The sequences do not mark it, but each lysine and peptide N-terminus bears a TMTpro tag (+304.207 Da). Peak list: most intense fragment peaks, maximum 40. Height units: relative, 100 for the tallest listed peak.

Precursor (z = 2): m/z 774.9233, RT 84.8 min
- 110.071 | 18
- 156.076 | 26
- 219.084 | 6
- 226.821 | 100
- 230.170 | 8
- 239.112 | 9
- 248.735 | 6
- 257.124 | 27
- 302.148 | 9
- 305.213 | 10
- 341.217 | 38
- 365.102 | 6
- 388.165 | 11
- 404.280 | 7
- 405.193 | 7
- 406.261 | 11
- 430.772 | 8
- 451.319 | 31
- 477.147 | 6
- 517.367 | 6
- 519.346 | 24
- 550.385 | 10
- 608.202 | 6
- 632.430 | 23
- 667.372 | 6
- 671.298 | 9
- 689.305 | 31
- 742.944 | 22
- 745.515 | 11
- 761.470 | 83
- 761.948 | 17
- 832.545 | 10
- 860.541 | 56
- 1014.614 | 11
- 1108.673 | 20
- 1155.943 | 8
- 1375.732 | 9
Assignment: TLIEVPGFMTH (99%)
PTMs: only the fixed ones
Molecular formula: C65[13C]7H114N14[15N]2O19S
Calculated mass: 1547.8342 Da
Share of listed intensity explained: 52%
Cleavages seen: 9 of 10
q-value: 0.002
Protein match: Cys/Met metabolism lyase (PLP-dependent) (Bd1386, Q6MN74)
Residues: 375-385
Species: Bdellovibrio bacteriovorus
Neutral mass: 1547.832 Da
Cleavage: one end was not made by the enzyme
Order taken from the database: P6-G7
What each peak is:
110.071,immonium H
156.076,y1
239.112,y2-H2O
257.124,y2
302.148,int(PGF)
305.213,whole tag
388.165,y3
406.261,b1
519.346,b2
632.430,b3
671.298,y6-H2O
689.305,y6
761.470,b4
832.545,a5
860.541,b5
1014.614,b7

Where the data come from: For digestion, trypsin was used. Analysis was carried out on Orbitrap Fusion Lumos.